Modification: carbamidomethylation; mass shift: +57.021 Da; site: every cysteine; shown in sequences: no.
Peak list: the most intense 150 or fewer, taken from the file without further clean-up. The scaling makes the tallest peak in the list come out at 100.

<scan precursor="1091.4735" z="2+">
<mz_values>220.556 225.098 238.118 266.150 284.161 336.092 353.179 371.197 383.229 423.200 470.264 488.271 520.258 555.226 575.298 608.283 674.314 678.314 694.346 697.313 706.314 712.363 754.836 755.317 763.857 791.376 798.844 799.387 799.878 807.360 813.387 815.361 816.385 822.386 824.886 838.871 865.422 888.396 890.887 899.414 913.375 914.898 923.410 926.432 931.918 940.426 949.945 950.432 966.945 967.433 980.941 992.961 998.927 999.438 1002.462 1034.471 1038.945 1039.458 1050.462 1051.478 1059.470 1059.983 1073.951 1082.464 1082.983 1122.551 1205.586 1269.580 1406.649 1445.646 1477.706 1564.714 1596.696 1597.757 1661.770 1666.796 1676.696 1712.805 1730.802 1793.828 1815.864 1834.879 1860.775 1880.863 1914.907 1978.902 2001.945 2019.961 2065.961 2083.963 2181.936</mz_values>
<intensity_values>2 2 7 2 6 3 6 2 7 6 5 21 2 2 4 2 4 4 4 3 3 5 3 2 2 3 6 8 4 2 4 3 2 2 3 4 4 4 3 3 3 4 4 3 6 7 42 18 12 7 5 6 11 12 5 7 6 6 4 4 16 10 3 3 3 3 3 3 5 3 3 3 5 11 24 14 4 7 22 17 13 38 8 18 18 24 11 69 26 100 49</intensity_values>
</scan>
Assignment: GQPAS[+79.9663]PSAHM[+15.9949]VSHSHSPSVVS
Posterior probability: 0.99
PTMs: phosphorylation on S5 and oxidation on M10; Molecular formula: C87H137N28O34PS; Theoretical neutral mass: 2180.9310 Da; Precursor error: +0.6 ppm; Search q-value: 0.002; Residues whose order the peaks leave open: G1-Q2, P3-A4, V11-H13, P17-V20
Annotation: y5 = 488.271 | y6 = 575.298 | y7 = 712.363 | y8 = 799.387 | y11 = 1122.551 | y12 = 1269.580 | y13 = 1406.649 | y14 = 1477.706 | y15 = 1564.714 | y16 = 1661.770 | y17 2+ = 914.898 | y19 2+ = 998.927 | b20 2+ = 1038.945 | y5-H2O = 470.264 | y7-H2O = 694.346 | y12-CH4SO = 1205.586 | y16-H2O 2+ = 822.386 | y17-H3PO4 = 1730.802 | y19-H3PO4 2+ = 949.945 | b5-H3PO4 = 423.200 | b6-H3PO4 = 520.258 | b8-H3PO4 = 678.314 | b16-H3PO4 = 1596.696 | b16-H2O = 1676.696 | b16-H3PO4 2+ = 798.844 | b18-H2O = 1860.775 | b18-H3PO4 2+ = 890.887 | b19-H3PO4 2+ = 940.426 | b20-H3PO4 = 1978.902 | precursor-CH4SO 2+ = 1059.470 | precursor-H2O 2+ = 1082.464 | precursor = 2181.936 | internal PSV-H2O = 266.150 | internal PSV = 284.161 | internal PSVV = 383.229 | y19 2+ 13C = 999.438

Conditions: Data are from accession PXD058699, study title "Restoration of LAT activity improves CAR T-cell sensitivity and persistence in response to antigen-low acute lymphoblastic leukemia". Biological source: Homo sapiens. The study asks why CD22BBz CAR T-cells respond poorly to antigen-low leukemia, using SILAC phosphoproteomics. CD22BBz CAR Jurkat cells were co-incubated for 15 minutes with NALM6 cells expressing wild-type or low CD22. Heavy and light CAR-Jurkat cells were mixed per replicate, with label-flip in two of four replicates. The peptides result from digestion with trypsin. Acquisition was done on Q Exactive HF-X. Charge deconvolution was applied to those fragments whose charge was readable.